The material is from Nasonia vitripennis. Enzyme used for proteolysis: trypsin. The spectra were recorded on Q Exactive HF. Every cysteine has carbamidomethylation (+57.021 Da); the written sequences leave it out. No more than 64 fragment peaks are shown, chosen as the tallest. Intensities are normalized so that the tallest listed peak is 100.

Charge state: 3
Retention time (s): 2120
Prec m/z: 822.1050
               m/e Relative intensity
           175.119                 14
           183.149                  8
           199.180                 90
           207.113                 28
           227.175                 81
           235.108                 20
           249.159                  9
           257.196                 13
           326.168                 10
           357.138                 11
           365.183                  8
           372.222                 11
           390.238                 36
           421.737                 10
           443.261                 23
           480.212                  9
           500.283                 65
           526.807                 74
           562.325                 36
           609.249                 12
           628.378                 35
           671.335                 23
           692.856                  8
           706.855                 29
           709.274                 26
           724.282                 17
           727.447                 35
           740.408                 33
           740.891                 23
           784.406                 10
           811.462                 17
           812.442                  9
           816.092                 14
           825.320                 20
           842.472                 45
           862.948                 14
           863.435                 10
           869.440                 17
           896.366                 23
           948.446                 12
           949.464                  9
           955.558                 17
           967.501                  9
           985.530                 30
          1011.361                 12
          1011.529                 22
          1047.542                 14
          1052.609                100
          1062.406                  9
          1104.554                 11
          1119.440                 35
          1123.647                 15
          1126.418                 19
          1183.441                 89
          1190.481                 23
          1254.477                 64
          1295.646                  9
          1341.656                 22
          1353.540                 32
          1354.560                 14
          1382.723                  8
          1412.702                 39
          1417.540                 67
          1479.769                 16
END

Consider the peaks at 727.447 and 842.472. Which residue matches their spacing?
The gap is 115.025, which matches aspartate (D), residue mass 115.027.

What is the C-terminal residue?
Arginine (R)

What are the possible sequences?
KKDAPSIASSPSGDAPIDVKPVER (0.99)

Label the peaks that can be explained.
y1 175.119
y4 500.283
y5 628.378
y6 727.447
y7 842.472
y7(2+) 421.737
y8 955.558
y9 1052.609
y9(2+) 526.807
y10 1123.647
y10(2+) 562.325
y13 1382.723
y14 1479.769
y17(2+) 862.948
y20(2+) 1011.529
y22(2+) 1104.554
b2 257.196
b3 372.222
b4 443.261
b8 811.462
b10 985.530
b14 1341.656
b14(2+) 671.335
b15 1412.702
b15(2+) 706.855
b18(2+) 869.440
int. PID 326.168
int. PSGD 357.138
Probable second peptide in the scan: IIYAGDDATDEDAM(ox)K (2+, m/z 822.36): b2 227.175, y3 365.183, b3 390.238, y4 480.212, y6 724.282, y8 896.366, y10 1126.418, y11 1183.441, y12 1254.477, y13 1417.540